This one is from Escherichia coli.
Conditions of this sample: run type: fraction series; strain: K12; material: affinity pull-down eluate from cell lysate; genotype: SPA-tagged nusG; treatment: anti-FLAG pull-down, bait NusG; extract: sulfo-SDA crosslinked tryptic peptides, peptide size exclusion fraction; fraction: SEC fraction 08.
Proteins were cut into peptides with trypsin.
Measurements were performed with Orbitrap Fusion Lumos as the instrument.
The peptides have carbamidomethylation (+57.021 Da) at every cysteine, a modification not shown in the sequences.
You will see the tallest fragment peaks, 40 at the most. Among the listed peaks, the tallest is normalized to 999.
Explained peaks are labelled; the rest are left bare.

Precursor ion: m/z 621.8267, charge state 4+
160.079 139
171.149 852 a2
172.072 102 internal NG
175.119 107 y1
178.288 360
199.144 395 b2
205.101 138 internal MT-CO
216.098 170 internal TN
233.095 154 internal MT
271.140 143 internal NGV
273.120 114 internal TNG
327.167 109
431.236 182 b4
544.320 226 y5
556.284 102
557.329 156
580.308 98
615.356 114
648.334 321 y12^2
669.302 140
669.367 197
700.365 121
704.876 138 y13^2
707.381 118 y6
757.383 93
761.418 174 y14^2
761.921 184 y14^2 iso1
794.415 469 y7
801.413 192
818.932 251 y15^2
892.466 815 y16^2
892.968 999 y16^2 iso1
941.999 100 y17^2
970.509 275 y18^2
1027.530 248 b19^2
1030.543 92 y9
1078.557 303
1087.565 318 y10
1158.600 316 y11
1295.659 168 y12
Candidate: VVMTNGVFDILHAGHVSYLANAR
P(correct): 99%
Other candidates: none found
Chemical formula: C111H174N32O31S; Theoretical neutral mass: 2483.2743 Da; Precursor error: +1.3 ppm; Intensity explained: 78%; Source protein: Bifunctional protein HldE (hldE, Q7AAQ7); Residues the ladder does not order: M3-T4, H15-V16, A20-A22